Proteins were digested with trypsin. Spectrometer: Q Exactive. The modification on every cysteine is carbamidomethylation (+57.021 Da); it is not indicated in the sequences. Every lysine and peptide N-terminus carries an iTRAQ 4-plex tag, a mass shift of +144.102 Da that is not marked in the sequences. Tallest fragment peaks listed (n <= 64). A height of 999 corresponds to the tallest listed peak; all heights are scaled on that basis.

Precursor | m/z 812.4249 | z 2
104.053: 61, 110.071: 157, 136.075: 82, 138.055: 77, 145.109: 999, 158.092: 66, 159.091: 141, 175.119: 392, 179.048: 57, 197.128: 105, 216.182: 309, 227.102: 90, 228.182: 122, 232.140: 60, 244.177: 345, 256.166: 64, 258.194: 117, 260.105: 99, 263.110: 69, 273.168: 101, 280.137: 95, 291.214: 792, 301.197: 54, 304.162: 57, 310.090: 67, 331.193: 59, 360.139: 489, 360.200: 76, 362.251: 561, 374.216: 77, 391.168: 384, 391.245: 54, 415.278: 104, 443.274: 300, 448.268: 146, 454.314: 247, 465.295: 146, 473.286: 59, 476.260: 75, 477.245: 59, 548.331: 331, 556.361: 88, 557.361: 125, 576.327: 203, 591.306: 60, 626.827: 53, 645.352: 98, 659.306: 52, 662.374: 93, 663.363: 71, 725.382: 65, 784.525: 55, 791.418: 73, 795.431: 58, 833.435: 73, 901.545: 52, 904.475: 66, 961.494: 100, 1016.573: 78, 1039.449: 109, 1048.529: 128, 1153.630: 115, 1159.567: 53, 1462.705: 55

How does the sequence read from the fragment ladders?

From precursor m/z 812.4249 and charge 2+, the neutral mass comes to 1622.835 Da.

y series, read from the C-terminus, starting from water plus a proton (19.018):
y1 291.214: +272.196 = K(+144.10)
y2 362.251: +71.037 = A
y3 548.331: +186.080 = W
y4 662.374: +114.043 = N
y6 833.435: +171.061 = a gap that fits G + N (order open)
y7 904.475: +71.040 = A
y8 961.494: +57.019 = G
y9 1048.529: +87.035 = S
Remaining mass between the last y ion and MH+: 575.31 = a gap, not read here

We read the b series from the N-terminus, starting from a proton (1.007):
b1 244.177: +243.170 = V with the terminal +144.10
b2 391.245: +147.068 = F
b3 448.268: +57.023 = G
b4 576.327: +128.059 = Q
b5 663.363: +87.036 = S
b? 791.418: +128.055 = a gap that fits Q, or A + G (order open)

So far the sequence reads VFGQSGA<171.061>NWAK, with masses in place of the unread parts.

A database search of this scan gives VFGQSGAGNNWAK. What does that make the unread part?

171.061 Da is GN, whose residues add up to 171.064.
Calculated mass 1622.841 Da; observed 1622.835 Da.

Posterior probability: 99%
Fragment assignments: 145.109: intact tag; 291.214: y1; 362.251: y2; 244.177: b1; 548.331: y3; 216.182: a1; 576.327: b4; 448.268: b3; 159.091: imm(W); 1048.529: y9; 961.494: y8; 645.352: b5-18; 662.374: y4; 791.418: b7; 833.435: y6; 663.363: b5; 904.475: y7; 391.245: b2; 1159.567: y10-17